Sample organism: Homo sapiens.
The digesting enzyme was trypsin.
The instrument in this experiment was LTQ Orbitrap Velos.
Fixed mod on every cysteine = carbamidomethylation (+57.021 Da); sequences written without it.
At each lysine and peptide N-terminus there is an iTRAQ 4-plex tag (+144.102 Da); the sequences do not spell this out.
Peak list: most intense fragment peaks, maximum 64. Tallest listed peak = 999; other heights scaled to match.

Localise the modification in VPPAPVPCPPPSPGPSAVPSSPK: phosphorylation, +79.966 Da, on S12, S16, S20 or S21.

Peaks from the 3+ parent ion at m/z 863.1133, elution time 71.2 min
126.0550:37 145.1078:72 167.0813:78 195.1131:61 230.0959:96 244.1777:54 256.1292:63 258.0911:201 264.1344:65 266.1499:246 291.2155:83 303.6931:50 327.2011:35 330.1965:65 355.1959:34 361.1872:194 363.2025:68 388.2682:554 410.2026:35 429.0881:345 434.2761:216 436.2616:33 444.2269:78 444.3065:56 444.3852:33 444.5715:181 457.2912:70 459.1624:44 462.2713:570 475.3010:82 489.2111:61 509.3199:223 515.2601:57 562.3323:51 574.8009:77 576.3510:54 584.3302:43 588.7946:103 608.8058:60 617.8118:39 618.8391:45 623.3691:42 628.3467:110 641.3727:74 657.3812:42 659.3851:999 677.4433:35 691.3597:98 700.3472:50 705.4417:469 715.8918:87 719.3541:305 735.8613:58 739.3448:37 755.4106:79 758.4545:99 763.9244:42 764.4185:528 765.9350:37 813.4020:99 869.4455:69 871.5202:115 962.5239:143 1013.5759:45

The site of modification is S12; the peptide is VPPAPVPCPPPS(+79.97)PGPSAVPSSPK. Modification at S12 explains y11^2 at 584.3302 and y9 at 1013.5759; modification at S16 does not. Judged by y5^2 at 330.1965, y5 at 659.3851 and y6 at 758.4545, the fit is to S12 and not to S20. S12 accounts for y3 at 475.3010, y5 at 659.3851 and y6 at 758.4545, which S21 cannot do.

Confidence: 0.98
Peak labels: 145.1078 [whole tag]; 195.1131 [internal PP]; 230.0959 [internal PC-28]; 244.1777 [b1]; 256.1292 [internal PSA]; 258.0911 [internal PC]; 266.1499 [internal PPA]; 291.2155 [y1]; 330.1965 [y5^2]; 355.1959 [internal PSAV]; 363.2025 [internal PPAP]; 388.2682 [y2]; 410.2026 [internal PGPSA]; 457.2912 [y3-18]; 459.1624 [internal PPPS(+79.97)]; 462.2713 [internal PPAPV]; 475.3010 [y3]; 509.3199 [b4]; 562.3323 [y4]; 584.3302 [y11^2]; 618.8391 [y12-98^2]; 641.3727 [y5-18]; 659.3851 [y5]; 677.4433 [a6]; 705.4417 [b6]; 715.8918 [y14-98^2]; 758.4545 [y6]; 764.4185 [y15-98^2]; 813.4020 [y15^2]; 962.5239 [b8]; 1013.5759 [y9]